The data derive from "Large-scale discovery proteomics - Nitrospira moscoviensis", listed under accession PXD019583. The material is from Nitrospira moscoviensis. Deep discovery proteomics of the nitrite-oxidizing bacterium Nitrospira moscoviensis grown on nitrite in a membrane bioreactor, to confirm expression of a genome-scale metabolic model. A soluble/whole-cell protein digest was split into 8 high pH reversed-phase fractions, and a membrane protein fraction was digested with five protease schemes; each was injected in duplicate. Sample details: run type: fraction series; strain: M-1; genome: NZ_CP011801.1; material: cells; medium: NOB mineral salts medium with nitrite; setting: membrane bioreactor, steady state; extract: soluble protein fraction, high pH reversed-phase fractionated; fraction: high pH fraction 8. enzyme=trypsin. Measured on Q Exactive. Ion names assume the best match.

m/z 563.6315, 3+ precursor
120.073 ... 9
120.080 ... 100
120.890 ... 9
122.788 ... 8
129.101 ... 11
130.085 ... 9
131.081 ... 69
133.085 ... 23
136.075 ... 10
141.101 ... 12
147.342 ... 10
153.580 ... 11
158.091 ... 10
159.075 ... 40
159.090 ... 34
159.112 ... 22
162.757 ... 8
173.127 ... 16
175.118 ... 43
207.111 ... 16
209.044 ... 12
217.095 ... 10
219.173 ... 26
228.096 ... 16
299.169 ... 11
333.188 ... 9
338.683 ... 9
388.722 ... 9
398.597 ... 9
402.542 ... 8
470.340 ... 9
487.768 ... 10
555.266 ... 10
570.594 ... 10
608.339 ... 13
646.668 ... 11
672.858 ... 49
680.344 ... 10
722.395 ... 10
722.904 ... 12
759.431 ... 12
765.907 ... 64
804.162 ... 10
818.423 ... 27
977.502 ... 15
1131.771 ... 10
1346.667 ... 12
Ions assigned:
175.118	y1 +R
818.423	y7
487.768	y8^2 +R
608.339	y10^2 +QL
672.858	y11^2 +E
722.395	y12^2 +V
765.907	y13^2 +S
159.075	b2 +SA
158.091	y1-NH3
228.096	b3-H2O
131.081	a2
120.080	immonium F
159.090	immonium W
Peptide: SASVEQLRPAFAAWR [confident, 99%]
Mods: none
Chemical formula: C76H117N23O21
Theoretical neutral mass: 1687.8794 Da
Mass error: -4.0 ppm
Explained intensity: 55%
Bond coverage: 7 of 14
From protein: Dihydrofolate synthase/folylpolyglutamate synthase (folC, A0A0K2GAG2)
Residues: 367-381
Precursor neutral mass: 1687.873 Da
Order not shown by the fragments: S1-A2, Q6-L7, P9-W14